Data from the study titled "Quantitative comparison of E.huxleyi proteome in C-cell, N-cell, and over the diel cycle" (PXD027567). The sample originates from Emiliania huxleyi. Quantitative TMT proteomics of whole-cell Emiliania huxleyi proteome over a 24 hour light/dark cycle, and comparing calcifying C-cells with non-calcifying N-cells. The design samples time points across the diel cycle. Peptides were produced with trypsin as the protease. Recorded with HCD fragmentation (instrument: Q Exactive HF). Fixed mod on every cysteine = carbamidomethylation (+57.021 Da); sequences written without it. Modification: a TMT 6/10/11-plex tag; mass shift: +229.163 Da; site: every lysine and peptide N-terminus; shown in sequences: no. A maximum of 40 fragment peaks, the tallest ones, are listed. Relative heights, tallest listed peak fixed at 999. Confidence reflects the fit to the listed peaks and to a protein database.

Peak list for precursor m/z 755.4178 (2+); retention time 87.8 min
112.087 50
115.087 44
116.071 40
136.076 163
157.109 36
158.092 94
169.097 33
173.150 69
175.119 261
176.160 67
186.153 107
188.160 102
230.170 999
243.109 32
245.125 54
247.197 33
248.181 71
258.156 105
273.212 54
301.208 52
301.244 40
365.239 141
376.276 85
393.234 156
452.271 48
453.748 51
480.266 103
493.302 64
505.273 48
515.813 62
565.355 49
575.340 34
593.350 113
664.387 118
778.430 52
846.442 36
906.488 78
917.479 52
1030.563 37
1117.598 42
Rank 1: YSLANQVSGVSR (99%)
PTMs: only the fixed ones; Formula: C62[13C]4H109N18[15N]O21; Precursor error: +4.0 ppm; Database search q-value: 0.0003; Protein's organism: Emiliania huxleyi; Precursor neutral mass: 1508.821 Da; Order taken from the database: S8-S11
Labelled peaks: immonium R-NH3 112.087, immonium Y 136.076, y(1)-H2O 157.109, y(1)-NH3 158.092, y(1) 175.119, tag ion 230.170, internal-NQ 243.109, y(2)-NH3 245.125, a(1) 365.239, b(1) 393.234, a(2) 452.271, b(2) 480.266, y(5) 505.273, a(3) 565.355, b(3)-H2O 575.340, b(3) 593.350, b(4) 664.387, b(5) 778.430, y(8) 846.442, b(6) 906.488, y(9) 917.479, y(10) 1030.563, y(11) 1117.598